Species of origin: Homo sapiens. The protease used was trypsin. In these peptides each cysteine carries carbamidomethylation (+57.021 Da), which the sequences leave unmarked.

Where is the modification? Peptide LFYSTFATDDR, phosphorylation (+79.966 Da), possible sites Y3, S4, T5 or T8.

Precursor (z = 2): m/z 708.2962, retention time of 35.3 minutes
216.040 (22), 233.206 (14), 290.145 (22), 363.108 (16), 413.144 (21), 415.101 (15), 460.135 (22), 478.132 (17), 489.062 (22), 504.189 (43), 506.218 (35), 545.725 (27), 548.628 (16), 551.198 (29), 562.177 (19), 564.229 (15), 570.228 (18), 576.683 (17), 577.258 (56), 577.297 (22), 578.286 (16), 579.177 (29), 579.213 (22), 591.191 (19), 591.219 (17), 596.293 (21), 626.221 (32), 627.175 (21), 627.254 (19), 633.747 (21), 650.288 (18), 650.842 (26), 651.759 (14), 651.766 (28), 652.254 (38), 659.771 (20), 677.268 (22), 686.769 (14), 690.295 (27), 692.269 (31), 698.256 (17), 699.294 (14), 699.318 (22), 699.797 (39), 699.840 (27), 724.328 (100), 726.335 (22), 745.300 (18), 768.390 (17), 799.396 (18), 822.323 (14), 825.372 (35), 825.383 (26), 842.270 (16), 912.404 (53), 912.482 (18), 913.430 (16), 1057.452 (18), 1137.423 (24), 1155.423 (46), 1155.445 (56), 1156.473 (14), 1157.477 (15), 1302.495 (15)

Modified at Y3: LFY[Phospho]STFATDDR. A fit to b3 at 504.189 and y8 at 912.404 is obtained with Y3 and not with S4. A fit to b3 at 504.189, y7 at 825.372 and y8 at 912.404 is obtained with Y3 and not with T5. Y3, not T8, is consistent with y5 at 577.258, y6 at 724.328 and y8 at 912.404.

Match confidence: very high, 99%
Interpreted peaks: {"724.33": "y6", "577.26": "y5", "1155.45": "y9", "912.40": "y8", "504.19": "b3", "699.80": "precursor-NH3++", "825.37": "y7", "506.22": "y4", "692.27": "b5", "1137.42": "y9-H2O", "216.04": "immonium Y(ph)", "290.15": "y2", "591.22": "b4", "1302.50": "y10", "699.29": "precursor-H2O++", "651.76": "y10++"}